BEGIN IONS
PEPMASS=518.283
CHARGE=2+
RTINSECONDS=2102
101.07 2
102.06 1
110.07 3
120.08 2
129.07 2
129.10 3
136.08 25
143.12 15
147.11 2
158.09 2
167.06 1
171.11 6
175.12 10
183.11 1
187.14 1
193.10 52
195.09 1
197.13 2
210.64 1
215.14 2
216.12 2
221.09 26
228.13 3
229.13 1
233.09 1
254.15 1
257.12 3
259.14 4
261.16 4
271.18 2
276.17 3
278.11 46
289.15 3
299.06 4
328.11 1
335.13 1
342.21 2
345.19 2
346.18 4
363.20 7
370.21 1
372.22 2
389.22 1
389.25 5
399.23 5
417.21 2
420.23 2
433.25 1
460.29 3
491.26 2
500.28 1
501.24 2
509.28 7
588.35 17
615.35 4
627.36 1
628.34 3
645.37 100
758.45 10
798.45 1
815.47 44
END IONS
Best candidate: GYGLGAGALTR
Confidence: near certain, 99%
Formula: C45H74N14O14 | Explained intensity: 86% | Termini: one end was not made by the enzyme | Residues whose order the peaks leave open: G1-Y2, A6-G7
Annotated peaks:
  101.07 int GA-CO
  129.07 int GA
  136.08 imm. Y
  143.12 int GL-CO
  158.09 y1-NH3
  171.11 int GL
  175.12 y1
  187.14 int LT-CO
  193.10 a2
  197.13 int LT-H2O
  215.14 int LT
  221.09 b2
  228.13 int GLG
  257.12 int GAGA
  259.14 y2-NH3
  276.17 y2
  278.11 b3
  372.22 y3-NH3
  389.25 y3
  399.23 y9-H2O 2+
  460.29 y4
  500.28 y5-NH3
  501.24 b6-H2O
  509.28 precursor-H2O 2+
  588.35 y6
  627.36 y7-H2O
  628.34 y7-NH3
  645.37 y7
  758.45 y8
  798.45 y9-NH3
  815.47 y9

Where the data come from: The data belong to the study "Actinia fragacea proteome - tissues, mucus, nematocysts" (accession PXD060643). Biological source: Actinia fragacea. Sample details: extract: SDT buffer protein extract, trypsin digest. The sample was digested using trypsin. Analysis was carried out on Q Exactive HF.